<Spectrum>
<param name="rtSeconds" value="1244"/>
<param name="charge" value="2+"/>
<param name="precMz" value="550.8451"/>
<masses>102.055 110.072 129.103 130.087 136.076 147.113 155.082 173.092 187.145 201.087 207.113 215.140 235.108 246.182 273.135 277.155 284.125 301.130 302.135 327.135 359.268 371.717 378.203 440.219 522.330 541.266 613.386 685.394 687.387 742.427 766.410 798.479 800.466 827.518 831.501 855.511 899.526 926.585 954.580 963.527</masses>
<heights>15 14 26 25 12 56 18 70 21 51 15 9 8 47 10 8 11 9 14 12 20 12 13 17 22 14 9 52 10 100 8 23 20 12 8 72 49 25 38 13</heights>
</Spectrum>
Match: IRFPVEIVK, 99%
Chemical formula: C53H89N13O12 | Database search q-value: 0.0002 | From protein: 2,4-dienoyl-CoA reductase (VC_1993, Q9KQK5) | Protein positions: 191-199 | Organism: Vibrio cholerae | Measured neutral mass: 1099.676 Da
Interpreted peaks: 102.06 is Imm-E, 129.10 is y1-H2O, 130.09 is y1-NH3, 147.11 is y1, 246.18 is y2, 359.27 is y3, 371.72 is b6++, 613.39 is b5, 742.43 is b6, 827.52 is a7, 831.50 is y7, 855.51 is b7, 926.59 is a8, 954.58 is b8
Apparently also in the isolation window: AETLYYIVK, charge 2, m/z 550.31; its peaks: 201.09 is b2, 302.14 is b3, 522.33 is y4, 685.39 is y5, 798.48 is y6, 899.53 is y7

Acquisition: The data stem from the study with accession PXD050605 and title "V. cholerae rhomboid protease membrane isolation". The specimen is from Vibrio cholerae O1 biovar El Tor str. N16961. Conditions of this sample: strain: N16961; material: membrane fraction; fraction: gel band 10. Enzyme used for proteolysis: trypsin. Run on Orbitrap Fusion Lumos.